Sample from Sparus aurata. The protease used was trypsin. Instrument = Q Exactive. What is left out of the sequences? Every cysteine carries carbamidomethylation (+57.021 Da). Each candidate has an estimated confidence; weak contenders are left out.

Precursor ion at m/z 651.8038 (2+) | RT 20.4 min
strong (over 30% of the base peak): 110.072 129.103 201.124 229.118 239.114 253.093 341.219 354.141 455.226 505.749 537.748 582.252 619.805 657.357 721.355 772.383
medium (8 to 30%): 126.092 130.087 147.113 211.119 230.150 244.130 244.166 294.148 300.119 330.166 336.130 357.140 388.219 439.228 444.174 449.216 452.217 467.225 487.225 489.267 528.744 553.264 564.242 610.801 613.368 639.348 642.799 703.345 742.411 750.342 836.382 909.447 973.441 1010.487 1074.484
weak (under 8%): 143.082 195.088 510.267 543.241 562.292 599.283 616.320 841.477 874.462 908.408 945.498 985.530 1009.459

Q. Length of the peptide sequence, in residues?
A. Number of residues: 12.

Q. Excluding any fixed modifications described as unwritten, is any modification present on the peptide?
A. Yes, the following: oxidation on M11.

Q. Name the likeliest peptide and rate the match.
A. DITHDPATGTM(+15.99)K
ID confidence: 0.99

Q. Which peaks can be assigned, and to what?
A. 147.113 [y1]; 294.148 [y2]; 452.217 [y4]; 553.264 [y5]; 721.355 [y7]; 836.382 [y8]; 973.441 [y9]; 487.225 [y9(2+)]; 1074.484 [y10]; 537.748 [y10(2+)]; 229.118 [b2]; 330.166 [b3]; 467.225 [b4]; 582.252 [b5]; 750.342 [b7]; 908.408 [b9]; 1009.459 [b10]; 129.103 [y1-18]; 130.087 [y1-17]; 230.150 [y2-64]; 388.219 [y4-64]; 489.267 [y5-64]; 657.357 [y7-64]; 703.345 [y7-18]; 772.383 [y8-64]; 909.447 [y9-64]; 455.226 [y9-64(2+)]; 1010.487 [y10-64]; 505.749 [y10-64(2+)]; 528.744 [y10-18(2+)]; 449.216 [b4-18]; 564.242 [b5-18]; 201.124 [a2]; 439.228 [a4]; 619.805 [parent-64(2+)]; 642.799 [parent-18(2+)]; 211.119 [internal TH-28]; 239.114 [internal TH]; 253.093 [internal HD]; 336.130 [internal THD-18]; 354.141 [internal THD]; 110.072 [imm H]

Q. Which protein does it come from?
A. Cellular retinoic acid-binding protein 1 (rbp5, A0A671WK85), residues 43 to 54.

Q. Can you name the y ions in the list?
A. y1, y2, y4, y5, y7, y8, y9 and y10.